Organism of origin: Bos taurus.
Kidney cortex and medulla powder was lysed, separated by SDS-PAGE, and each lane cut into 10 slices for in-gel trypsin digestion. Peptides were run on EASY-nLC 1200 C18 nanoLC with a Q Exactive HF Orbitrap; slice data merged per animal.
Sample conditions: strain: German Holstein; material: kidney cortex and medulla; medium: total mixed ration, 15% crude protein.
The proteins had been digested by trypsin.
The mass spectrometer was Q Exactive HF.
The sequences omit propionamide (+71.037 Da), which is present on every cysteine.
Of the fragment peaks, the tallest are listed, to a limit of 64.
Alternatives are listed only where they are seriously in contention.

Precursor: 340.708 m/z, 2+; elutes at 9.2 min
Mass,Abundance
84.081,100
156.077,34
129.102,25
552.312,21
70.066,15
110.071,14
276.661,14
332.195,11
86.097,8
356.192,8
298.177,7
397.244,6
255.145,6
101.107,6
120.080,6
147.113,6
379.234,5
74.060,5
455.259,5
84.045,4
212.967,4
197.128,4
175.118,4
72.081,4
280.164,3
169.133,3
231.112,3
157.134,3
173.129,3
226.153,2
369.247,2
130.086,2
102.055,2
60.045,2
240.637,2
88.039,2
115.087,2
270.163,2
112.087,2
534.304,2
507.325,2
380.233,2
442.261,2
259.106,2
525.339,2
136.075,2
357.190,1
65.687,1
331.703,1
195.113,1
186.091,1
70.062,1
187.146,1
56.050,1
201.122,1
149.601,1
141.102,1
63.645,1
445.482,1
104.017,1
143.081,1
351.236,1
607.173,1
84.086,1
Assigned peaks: 70.066 is imm P; 84.081 is imm K-NH3; 101.107 is a1; 129.102 is y1-H2O; 130.086 is y1-NH3; 147.113 is y1; 226.153 is b2; 276.661 is y6(2+); 331.703 is p-H2O(2+); 332.195 is p-NH3(2+); 380.233 is b4; 455.259 is y5; 534.304 is b6; 552.312 is y6
Likeliest peptide: KPPGPGK 80%
Observed mass: 679.401 Da